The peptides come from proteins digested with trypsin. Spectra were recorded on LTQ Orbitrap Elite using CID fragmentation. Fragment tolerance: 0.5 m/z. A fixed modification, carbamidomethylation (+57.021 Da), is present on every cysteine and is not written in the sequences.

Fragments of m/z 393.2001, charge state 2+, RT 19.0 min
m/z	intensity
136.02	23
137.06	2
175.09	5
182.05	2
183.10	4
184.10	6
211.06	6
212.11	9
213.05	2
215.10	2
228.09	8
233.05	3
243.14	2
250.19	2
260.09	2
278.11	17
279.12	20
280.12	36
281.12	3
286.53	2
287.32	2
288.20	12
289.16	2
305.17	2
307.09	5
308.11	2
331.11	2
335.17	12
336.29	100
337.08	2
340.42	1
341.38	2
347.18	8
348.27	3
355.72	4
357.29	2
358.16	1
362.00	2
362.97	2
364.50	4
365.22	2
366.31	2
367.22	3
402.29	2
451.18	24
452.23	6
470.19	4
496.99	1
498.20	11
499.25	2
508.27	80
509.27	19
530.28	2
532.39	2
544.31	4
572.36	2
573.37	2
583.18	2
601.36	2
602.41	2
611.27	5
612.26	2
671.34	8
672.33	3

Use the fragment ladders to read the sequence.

Precursor: m/z 393.2001; charge: 2+; neutral mass: 784.386 Da.

With water plus a proton (19.018) as the starting point, the y ladder from the C-terminus reads:
y1 175.09: +156.07 = R
y2 288.20: +113.11 = L/I
y3 451.18: +162.98 = Y
y4 508.27: +57.09 = G
y5 671.34: +163.07 = Y
Gap from the last y ion to MH+: 114.05 = perhaps N, or G + G

From the N-terminus, the b series, with one proton (1.007) as its origin:
b 278.11: +277.10 = a mass that would fit N + Y
b 335.17: +57.06 = G
b 498.20: +163.03 = Y
b 611.27: +113.07 = L/I
From the last b ion up to MH+ less water: 156.11 = R

These steps get as far as <114.05>YGYLR, leaving the gaps open. I and L are not distinguished.

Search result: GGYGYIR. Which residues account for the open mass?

Gap 114.05 -> GG (114.043)
Calculated mass 784.387 Da; observed 784.386 Da.

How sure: confident
Interpreted peaks: 336.29 = y5++; 508.27 = y4; 451.18 = y3; 136.02 = Imm-Y; 509.27 = y4 iso1; 278.11 = b3; 288.20 = y2; 335.17 = b4; 498.20 = b5; 671.34 = y5; 452.23 = y3 iso1; 175.09 = y1; 611.27 = b6; 307.09 = a4; 470.19 = a5; 672.33 = y5 iso1; 499.25 = b5 iso1; 260.09 = b3-H2O; 612.26 = b6 iso1